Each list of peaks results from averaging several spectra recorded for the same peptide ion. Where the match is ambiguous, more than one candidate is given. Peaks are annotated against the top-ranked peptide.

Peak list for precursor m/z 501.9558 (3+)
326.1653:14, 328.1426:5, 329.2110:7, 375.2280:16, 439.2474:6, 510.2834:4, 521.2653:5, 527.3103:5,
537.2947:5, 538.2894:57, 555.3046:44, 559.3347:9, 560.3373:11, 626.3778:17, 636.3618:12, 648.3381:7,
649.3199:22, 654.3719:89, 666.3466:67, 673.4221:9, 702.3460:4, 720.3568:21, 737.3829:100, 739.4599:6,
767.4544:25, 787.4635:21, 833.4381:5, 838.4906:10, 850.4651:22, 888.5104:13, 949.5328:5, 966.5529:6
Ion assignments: y3 at 375.2280, y4 at 538.2894, y5 at 666.3466, y6 at 737.3829, y7 at 850.4651, y8 at 949.5328, b3 at 329.2110, b5 at 555.3046, b6 at 654.3719, b7 at 767.4544, b8 at 838.4906, b9 at 966.5529, y4-17 at 521.2653, y5-18 at 648.3381, y5-17 at 649.3199, y6-17 at 720.3568, y7-17 at 833.4381, b5-18 at 537.2947, b6-18 at 636.3618, a5 at 527.3103, a6 at 626.3778, a7 at 739.4599, PEV internal at 326.1653, TPE internal at 328.1426, PEVI internal at 439.2474, PEVIA internal at 510.2834
Match: KVTPEVIAQYTVR
Match probability: 99%
Molecular formula: C68H114N18O20
Order not fixed by the main ion series: K1-T3, P4-E5, T11-R13

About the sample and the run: Origin (species): Zea mays. Fragmentation used: CID.